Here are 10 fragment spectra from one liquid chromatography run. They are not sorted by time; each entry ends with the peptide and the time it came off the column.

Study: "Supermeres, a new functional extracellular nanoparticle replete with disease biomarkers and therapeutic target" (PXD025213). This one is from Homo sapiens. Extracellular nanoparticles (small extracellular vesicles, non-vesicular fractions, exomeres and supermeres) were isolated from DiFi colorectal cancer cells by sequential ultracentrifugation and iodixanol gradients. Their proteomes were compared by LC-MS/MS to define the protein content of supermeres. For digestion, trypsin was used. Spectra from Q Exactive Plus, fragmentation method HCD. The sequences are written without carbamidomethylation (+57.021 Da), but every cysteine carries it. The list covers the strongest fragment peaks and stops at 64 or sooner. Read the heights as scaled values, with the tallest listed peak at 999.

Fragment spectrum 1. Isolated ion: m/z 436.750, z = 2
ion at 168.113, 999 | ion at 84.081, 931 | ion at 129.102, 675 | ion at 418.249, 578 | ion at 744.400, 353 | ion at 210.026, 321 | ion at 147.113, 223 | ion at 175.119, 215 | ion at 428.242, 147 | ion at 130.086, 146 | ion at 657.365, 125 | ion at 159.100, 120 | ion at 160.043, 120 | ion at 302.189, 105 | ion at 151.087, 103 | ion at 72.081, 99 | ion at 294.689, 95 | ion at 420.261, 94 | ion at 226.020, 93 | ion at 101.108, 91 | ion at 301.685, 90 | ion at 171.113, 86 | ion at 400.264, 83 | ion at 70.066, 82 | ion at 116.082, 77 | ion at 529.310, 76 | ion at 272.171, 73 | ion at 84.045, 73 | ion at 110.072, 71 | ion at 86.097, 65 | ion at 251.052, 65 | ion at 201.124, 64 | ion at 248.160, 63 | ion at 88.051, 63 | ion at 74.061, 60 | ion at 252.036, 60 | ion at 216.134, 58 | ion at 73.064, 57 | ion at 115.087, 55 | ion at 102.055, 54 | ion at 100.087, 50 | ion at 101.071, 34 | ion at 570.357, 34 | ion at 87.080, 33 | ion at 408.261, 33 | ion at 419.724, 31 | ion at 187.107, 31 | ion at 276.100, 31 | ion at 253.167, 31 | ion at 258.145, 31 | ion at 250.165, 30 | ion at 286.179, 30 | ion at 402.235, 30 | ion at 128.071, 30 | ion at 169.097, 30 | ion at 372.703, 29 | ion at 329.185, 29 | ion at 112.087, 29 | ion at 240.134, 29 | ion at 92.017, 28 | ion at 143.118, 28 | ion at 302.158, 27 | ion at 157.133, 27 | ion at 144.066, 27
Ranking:
1. KSQEKPR [99%]
Labelled peaks:
84.081,imm(K-NH3)
744.400,y(6)
175.119,y(1)
428.242,precursor-NH3++
657.365,y(5)
101.108,a(1)
400.264,y(3)
70.066,imm(P)
529.310,y(4)
272.171,y(2)
84.045,imm(E-H2O)
216.134,b(2)
102.055,imm(E)
101.071,imm(Q)
372.703,y(6)++
329.185,y(5)++
112.087,imm(R-NH3)
Eluted at 3.7 min

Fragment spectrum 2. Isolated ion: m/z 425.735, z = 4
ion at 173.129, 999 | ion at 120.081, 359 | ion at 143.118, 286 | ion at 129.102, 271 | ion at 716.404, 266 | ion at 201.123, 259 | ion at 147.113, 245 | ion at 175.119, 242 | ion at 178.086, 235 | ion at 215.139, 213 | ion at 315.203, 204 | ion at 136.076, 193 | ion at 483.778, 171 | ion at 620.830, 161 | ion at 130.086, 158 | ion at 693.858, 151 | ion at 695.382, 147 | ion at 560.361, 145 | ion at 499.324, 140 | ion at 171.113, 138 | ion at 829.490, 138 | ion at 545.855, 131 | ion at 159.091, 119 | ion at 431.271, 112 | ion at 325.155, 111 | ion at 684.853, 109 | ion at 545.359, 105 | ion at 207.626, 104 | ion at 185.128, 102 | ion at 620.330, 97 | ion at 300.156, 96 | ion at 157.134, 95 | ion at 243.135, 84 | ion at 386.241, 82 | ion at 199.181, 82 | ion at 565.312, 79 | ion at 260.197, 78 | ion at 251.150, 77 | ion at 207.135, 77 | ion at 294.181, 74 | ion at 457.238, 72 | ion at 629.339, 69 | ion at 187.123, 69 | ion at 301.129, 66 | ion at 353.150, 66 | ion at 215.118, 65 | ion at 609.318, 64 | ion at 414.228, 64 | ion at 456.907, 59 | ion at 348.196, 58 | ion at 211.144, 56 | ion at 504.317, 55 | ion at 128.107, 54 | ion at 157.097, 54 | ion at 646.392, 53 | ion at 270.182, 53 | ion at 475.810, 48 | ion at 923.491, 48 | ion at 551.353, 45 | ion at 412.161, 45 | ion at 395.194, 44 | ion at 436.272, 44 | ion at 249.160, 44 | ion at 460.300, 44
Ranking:
1. SLLEQYHLGLDQKR [99%]
Labelled peaks:
173.129,a(2)
716.404,y(6)
201.123,b(2)
175.119,y(1)
136.076,imm(Y)
483.778,y(8)++
620.830,y(10)-NH3++
693.858,y(11)++
829.490,y(7)
431.271,y(3)
684.853,y(11)-H2O++
207.626,y(3)-NH3++
620.330,y(10)-H2O++
565.312,y(9)++
629.339,y(10)++
Eluted at 72.0 min

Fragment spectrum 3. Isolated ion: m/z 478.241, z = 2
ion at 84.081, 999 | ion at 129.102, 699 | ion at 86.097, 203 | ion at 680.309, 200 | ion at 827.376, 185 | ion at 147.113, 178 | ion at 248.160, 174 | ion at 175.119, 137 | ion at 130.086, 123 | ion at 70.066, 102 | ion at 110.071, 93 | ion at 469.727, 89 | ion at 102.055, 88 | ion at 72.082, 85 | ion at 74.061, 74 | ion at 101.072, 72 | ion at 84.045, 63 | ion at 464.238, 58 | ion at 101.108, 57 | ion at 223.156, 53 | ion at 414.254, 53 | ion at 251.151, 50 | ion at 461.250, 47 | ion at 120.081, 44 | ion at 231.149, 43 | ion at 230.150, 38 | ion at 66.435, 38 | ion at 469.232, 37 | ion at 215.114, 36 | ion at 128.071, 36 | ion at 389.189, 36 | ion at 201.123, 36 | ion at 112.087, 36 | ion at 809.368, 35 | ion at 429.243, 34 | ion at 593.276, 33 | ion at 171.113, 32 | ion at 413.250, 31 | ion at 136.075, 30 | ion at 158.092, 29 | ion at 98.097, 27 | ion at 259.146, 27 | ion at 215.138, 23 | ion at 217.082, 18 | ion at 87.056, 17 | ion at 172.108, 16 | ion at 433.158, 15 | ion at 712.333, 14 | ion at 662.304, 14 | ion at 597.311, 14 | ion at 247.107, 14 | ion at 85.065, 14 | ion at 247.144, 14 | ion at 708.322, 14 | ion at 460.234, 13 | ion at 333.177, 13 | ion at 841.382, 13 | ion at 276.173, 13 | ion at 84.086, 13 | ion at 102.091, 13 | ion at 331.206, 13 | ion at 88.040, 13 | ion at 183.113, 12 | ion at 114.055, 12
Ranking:
1. KFSESETK [99%]
Labelled peaks:
84.081,imm(K-NH3)
129.102,y(1)-H2O
680.309,y(6)
827.376,y(7)
147.113,y(1)
248.160,y(2)
130.086,y(1)-NH3
469.727,precursor-NH3++
102.055,imm(E)
74.061,imm(T)
84.045,imm(E-H2O)
464.238,y(4)
101.108,a(1)
120.081,imm(F)
230.150,y(2)-H2O
469.232,precursor-H2O++
809.368,b(7)
593.276,y(5)
259.146,b(2)-NH3
433.158,int SESE
662.304,y(6)-H2O
708.322,b(6)
276.173,b(2)
Eluted at 16.7 min

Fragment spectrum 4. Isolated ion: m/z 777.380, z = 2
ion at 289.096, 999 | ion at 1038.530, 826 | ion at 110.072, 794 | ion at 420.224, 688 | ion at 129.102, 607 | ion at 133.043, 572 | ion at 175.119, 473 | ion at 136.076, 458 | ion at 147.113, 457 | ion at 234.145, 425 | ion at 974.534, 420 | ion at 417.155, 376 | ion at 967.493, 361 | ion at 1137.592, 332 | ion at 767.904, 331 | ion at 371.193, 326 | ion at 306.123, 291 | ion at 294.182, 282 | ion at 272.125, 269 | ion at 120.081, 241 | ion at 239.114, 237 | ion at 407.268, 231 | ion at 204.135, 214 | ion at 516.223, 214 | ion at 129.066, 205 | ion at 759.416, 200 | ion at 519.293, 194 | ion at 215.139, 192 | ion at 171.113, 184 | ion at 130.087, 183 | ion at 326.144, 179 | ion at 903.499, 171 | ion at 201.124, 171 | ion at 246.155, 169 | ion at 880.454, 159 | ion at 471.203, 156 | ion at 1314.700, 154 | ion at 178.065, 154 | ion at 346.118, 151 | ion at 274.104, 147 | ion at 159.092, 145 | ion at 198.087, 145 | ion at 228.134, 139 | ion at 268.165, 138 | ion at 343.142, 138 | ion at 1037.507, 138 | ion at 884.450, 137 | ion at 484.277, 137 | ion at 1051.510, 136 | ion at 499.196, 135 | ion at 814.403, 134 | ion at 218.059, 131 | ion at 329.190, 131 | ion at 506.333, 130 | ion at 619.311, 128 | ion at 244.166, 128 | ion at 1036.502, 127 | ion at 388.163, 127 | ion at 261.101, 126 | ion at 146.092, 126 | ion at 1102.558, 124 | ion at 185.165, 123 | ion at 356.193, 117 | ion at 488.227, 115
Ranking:
1. AGCQVASTM[Oxidation]LVWSK [99%]
Labelled peaks:
289.096,b(3)
1038.530,y(9)
420.224,y(3)
129.102,y(1)-H2O
133.043,imm(C(cam))
147.113,y(1)
234.145,y(2)
974.534,y(9)-CH4SO
417.155,b(4)
967.493,y(8)
1137.592,y(10)
516.223,b(5)
129.066,b(2)
519.293,y(4)
130.087,y(1)-NH3
903.499,y(8)-CH4SO
880.454,y(7)
346.118,int GCQ
159.092,imm(W)
499.196,b(5)-NH3
388.163,int CQV
261.101,a(3)
488.227,a(5)
Eluted at 64.5 min

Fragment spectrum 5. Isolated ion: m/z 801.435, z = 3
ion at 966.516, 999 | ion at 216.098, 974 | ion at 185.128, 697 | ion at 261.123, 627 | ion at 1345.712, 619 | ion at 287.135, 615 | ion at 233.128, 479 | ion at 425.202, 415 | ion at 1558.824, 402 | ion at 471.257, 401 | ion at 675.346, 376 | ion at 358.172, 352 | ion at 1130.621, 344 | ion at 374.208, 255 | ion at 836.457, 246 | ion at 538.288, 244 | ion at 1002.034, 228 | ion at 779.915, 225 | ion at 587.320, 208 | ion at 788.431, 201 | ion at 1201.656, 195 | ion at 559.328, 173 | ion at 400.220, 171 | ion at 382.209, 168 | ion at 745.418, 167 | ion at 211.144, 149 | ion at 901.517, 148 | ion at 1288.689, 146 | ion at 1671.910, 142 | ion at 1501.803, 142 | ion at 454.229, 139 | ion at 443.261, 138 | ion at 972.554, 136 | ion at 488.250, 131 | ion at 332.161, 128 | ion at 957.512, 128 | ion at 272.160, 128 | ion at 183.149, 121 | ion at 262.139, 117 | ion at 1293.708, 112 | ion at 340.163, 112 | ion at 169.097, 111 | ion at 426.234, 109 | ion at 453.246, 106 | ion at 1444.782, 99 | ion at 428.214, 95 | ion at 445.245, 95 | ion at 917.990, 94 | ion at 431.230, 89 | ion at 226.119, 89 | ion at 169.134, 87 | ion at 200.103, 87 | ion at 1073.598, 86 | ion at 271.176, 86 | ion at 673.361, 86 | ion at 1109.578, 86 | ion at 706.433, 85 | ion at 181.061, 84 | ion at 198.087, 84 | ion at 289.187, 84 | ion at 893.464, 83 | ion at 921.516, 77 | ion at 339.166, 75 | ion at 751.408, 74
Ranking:
1. AISQAPYLGGVGSAGTALLHIYDK [99%]
Labelled peaks:
966.516,y(19)++
216.098,int SQ
185.128,b(2)
261.123,int PY
1345.712,y(13)
287.135,int SQA
233.128,int PY-CO
425.202,y(3)
1558.824,y(16)
471.257,b(5)
675.346,y(5)
1130.621,y(10)
374.208,int PYL
836.457,y(17)++
538.288,y(4)
1002.034,y(20)++
779.915,y(16)++
587.320,int PYLGGV
788.431,y(6)
1201.656,y(11)
400.220,b(4)
382.209,b(4)-H2O
901.517,y(7)
1288.689,y(12)
1671.910,y(17)
1501.803,y(15)
454.229,b(5)-NH3
443.261,a(5)
972.554,y(8)
488.250,int PYLGG
332.161,int APY
957.512,y(19)-H2O++
272.160,b(3)
262.139,y(2)
169.097,int AP
453.246,b(5)-H2O
1444.782,y(14)
445.245,int APYL
917.990,y(18)++
431.230,int PYLG
200.103,int QA
1073.598,y(9)
673.361,y(13)++
1109.578,y(22)++
198.087,int SQ-H2O
751.408,y(15)++
Eluted at 100.1 min

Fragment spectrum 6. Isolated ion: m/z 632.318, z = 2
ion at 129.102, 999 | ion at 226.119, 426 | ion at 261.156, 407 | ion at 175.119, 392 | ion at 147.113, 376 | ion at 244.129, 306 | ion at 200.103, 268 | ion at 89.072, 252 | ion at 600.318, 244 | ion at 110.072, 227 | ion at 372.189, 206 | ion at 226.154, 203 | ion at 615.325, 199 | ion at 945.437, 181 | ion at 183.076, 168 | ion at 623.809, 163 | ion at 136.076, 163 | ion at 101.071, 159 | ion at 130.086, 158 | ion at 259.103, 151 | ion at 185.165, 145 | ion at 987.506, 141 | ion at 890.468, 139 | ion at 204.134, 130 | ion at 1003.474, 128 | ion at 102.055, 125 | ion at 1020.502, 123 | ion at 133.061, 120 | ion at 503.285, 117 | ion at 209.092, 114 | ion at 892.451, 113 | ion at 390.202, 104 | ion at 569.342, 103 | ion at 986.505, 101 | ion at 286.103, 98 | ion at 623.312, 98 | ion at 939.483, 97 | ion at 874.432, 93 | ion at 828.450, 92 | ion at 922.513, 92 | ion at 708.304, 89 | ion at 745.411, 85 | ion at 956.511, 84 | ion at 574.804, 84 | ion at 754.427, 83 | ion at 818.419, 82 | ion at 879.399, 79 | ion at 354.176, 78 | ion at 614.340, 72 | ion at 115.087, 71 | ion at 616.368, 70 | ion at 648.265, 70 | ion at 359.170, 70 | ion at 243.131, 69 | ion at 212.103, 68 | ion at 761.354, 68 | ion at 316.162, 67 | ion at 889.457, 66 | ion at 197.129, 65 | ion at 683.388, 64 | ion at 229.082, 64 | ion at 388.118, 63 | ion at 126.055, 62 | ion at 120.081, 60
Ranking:
1. DKQM[Oxidation]ELLENK [99%]
Labelled peaks:
129.102,y(1)-H2O
226.119,b(2)-H2O
261.156,y(2)
147.113,y(1)
244.129,b(2)
600.318,precursor-CH4SO++
372.189,b(3)
623.809,precursor-NH3++
101.071,imm(Q)
130.086,y(1)-NH3
1003.474,b(8)
102.055,imm(E)
1020.502,y(8)
503.285,y(4)
892.451,y(7)
390.202,y(3)
623.312,precursor-H2O++
939.483,b(8)-CH4SO
874.432,b(7)
828.450,y(7)-CH4SO
745.411,y(6)
956.511,y(8)-CH4SO
574.804,y(9)++
354.176,b(3)-H2O
616.368,y(5)
648.265,b(5)
761.354,b(6)
Eluted at 35.7 min

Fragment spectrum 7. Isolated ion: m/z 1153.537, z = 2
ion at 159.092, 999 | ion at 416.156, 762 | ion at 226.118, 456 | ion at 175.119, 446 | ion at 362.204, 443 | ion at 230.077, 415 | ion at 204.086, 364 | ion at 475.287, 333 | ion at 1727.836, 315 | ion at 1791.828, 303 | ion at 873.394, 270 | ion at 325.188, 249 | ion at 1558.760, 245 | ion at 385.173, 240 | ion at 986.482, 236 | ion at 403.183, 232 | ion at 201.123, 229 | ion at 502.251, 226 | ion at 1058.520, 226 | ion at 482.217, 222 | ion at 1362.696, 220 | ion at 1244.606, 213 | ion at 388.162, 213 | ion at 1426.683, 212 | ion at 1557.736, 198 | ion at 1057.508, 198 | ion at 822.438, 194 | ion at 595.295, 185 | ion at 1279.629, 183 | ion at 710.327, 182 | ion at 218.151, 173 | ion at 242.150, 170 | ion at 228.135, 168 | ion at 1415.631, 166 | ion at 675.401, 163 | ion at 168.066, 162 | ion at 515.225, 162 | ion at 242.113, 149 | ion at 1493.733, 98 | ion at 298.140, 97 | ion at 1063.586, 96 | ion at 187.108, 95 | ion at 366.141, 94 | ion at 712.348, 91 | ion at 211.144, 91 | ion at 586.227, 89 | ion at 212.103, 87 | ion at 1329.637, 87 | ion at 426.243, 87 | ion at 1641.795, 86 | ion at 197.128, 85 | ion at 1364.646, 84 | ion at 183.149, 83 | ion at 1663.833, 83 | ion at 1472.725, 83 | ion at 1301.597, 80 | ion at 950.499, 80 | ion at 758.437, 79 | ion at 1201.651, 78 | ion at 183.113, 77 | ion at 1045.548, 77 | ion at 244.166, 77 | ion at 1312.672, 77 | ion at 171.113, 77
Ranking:
1. DNWVSFMDTM[Oxidation]LQM[Oxidation]SILGSAK [95%]
Labelled peaks:
159.092,imm(W)
416.156,b(3)
362.204,y(4)
230.077,b(2)
475.287,y(5)
1727.836,y(16)-CH4SO
1791.828,y(16)
201.123,y(2)-NH3
1362.696,y(13)-CH4SO
388.162,a(3)
1426.683,y(13)
1557.736,y(14)
822.438,y(8)
218.151,y(2)
675.401,y(7)
515.225,b(4)
1493.733,y(14)-CH4SO
1063.586,y(10)
950.499,y(9)
758.437,y(8)-CH4SO
Eluted at 120.9 min

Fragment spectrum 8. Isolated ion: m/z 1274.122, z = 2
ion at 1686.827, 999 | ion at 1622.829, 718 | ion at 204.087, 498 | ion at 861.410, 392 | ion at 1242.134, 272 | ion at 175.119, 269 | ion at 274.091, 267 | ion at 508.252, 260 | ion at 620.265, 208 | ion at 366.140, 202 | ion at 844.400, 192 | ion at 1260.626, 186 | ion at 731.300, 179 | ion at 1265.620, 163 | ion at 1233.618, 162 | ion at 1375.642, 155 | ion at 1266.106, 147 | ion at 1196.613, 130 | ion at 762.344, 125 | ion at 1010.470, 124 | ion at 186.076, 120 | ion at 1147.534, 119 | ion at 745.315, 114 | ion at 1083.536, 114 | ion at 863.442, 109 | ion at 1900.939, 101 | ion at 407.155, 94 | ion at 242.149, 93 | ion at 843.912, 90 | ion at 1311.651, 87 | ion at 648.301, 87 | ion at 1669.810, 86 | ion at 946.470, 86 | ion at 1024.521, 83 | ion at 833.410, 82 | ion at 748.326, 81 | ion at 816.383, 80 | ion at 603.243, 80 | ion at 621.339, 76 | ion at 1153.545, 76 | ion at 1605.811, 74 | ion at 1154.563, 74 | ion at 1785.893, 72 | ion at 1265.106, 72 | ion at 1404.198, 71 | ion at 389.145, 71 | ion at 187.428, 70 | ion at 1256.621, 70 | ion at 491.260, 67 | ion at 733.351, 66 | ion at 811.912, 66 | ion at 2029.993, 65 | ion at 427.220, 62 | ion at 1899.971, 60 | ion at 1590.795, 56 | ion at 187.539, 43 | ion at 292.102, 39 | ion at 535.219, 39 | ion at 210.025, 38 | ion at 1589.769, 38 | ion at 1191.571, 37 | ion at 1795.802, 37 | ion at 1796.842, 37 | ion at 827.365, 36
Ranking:
1. IQGGYENVPTIDIHM[Oxidation]NQIGFER [99%]
Labelled peaks:
1686.827,y(14)
1622.829,y(14)-CH4SO
861.410,b(8)
175.119,y(1)
508.252,y(4)
1260.626,y(10)
1265.620,precursor-NH3++
1375.642,y(11)
1196.613,y(10)-CH4SO
762.344,b(7)
1010.470,y(8)
1147.534,y(9)
745.315,b(7)-NH3
1083.536,y(9)-CH4SO
863.442,y(7)
407.155,int YEN
242.149,b(2)
843.912,y(14)++
1311.651,y(11)-CH4SO
648.301,b(6)
1669.810,y(14)-NH3
946.470,y(8)-CH4SO
833.410,a(8)
621.339,y(5)
1153.545,y(20)++
1785.893,y(15)
1265.106,precursor-H2O++
389.145,int YEN-H2O
811.912,y(14)-CH4SO++
427.220,int PTID
1589.769,y(13)
Eluted at 80.2 min

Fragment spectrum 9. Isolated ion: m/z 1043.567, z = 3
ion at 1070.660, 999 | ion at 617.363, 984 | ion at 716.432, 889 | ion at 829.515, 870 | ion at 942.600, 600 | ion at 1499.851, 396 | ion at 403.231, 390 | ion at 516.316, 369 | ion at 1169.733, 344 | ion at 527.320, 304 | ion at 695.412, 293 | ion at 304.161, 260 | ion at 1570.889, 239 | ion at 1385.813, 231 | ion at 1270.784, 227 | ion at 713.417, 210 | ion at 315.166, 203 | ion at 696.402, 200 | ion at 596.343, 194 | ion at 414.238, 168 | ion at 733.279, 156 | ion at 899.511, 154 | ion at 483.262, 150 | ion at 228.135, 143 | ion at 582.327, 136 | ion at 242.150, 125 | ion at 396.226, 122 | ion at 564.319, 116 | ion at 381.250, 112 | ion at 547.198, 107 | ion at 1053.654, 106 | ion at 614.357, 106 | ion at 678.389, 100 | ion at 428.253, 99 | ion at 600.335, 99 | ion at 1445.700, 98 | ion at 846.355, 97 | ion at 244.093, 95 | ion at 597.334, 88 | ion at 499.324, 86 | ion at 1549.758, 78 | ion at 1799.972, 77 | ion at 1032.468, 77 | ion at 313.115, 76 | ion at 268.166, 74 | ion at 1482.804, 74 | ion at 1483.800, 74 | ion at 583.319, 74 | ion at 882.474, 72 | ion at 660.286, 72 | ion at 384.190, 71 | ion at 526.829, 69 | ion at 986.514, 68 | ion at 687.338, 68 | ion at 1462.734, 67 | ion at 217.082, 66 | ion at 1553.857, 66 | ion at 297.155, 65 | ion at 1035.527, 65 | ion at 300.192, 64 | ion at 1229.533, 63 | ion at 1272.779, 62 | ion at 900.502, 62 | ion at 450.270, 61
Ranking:
1. VISNLSVWSSEQDLANDTVQLLVTLVER [90%]
Labelled peaks:
1070.660,y(9)
617.363,y(5)
716.432,y(6)
829.515,y(7)
942.600,y(8)
1499.851,y(13)
403.231,y(3)
516.316,y(4)
1169.733,y(10)
527.320,b(5)
695.412,b(7)-H2O
304.161,y(2)
1570.889,y(14)
1385.813,y(12)
1270.784,y(11)
713.417,b(7)
315.166,int ISN
696.402,b(7)-NH3
596.343,b(6)-H2O
414.238,b(4)
899.511,b(8)
228.135,int NL
242.150,int QL
396.226,b(4)-H2O
614.357,b(6)
428.253,int ISNL
600.335,y(5)-NH3
1445.700,b(13)
244.093,int QD
597.334,b(6)-NH3
499.324,a(5)
1482.804,y(13)-NH3
1483.800,y(13)-NH3 isotope
882.474,b(8)-NH3
526.829,y(9)-H2O++
986.514,b(9)
217.082,int SE
1553.857,y(14)-NH3
297.155,int ISN-H2O
300.192,b(3)
Eluted at 163.8 min

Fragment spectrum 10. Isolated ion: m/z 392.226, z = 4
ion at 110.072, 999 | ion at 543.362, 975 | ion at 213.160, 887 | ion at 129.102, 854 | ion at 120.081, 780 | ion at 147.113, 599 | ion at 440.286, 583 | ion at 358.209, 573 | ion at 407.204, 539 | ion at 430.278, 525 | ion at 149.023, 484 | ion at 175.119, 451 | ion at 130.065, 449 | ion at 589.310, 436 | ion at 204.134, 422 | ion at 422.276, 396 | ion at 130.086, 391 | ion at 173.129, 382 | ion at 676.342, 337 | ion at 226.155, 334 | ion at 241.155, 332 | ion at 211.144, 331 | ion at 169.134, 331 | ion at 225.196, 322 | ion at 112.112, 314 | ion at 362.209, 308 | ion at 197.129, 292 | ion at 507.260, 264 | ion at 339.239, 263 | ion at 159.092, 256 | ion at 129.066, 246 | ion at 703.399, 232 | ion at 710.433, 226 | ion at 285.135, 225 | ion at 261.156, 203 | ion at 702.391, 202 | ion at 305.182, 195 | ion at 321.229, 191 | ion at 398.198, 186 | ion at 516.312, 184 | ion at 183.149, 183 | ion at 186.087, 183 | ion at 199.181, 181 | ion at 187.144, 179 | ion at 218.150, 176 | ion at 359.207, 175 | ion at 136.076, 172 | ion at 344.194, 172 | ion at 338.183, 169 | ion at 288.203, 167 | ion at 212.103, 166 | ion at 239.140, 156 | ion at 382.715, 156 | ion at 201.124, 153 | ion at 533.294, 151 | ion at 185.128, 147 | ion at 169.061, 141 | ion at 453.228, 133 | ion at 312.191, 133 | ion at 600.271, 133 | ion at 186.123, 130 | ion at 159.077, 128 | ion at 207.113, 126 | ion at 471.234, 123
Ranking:
1. KPLTLSLHGWAGTGK [99%]
Labelled peaks:
110.072,imm(H)
129.102,y(1)-H2O
147.113,y(1)
440.286,b(4)
407.204,y(8)++
204.134,y(2)
422.276,b(4)-H2O
130.086,y(1)-NH3
676.342,y(7)
226.155,b(2)
507.260,y(10)++
339.239,b(3)
159.092,imm(W)
305.182,y(3)
321.229,b(3)-H2O
398.198,y(8)-H2O++
344.194,y(4)-H2O
338.183,int SLH
312.191,b(6)-NH3++
186.123,y(2)-H2O
Eluted at 70.5 min